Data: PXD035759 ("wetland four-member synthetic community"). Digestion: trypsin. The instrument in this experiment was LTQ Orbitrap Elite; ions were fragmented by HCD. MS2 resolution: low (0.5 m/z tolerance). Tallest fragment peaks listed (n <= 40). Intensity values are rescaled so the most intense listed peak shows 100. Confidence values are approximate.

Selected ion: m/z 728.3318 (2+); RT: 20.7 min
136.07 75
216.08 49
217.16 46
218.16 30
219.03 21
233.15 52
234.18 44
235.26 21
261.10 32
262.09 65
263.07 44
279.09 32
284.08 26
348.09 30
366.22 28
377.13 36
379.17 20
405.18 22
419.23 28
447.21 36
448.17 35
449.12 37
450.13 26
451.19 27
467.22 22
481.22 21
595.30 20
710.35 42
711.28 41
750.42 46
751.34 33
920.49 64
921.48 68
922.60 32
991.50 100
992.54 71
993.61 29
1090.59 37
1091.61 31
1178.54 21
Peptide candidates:
  YN(+0.98)SVAGITDESGNK | 95%
Modified residues: deamidation on N2; Mass error: -2.4 ppm; Explained intensity: 40%; Backbone bonds with an ion: 6 of 13; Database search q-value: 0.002; From protein: SLH domain-containing protein (Ccel_3398, B8I1Q1); Protein positions: 951-964; Protein's organism: Ruminiclostridium cellulolyticum; Neutral mass: 1454.649 Da; Residues the ladder does not order: Y1-N2, G6-I7, T8-E10, S11-K14
Assignments:
405.18,y4
750.42,y7
920.49,y9
991.50,y10
1090.59,y11
279.09,b2
366.22,b3
262.09,b2-NH3
348.09,b3-H2O
447.21,b4-H2O
1178.54,b12-NH3
261.10,y2 or b2-H2O
992.54,y10 M+1
1091.61,y11 M+1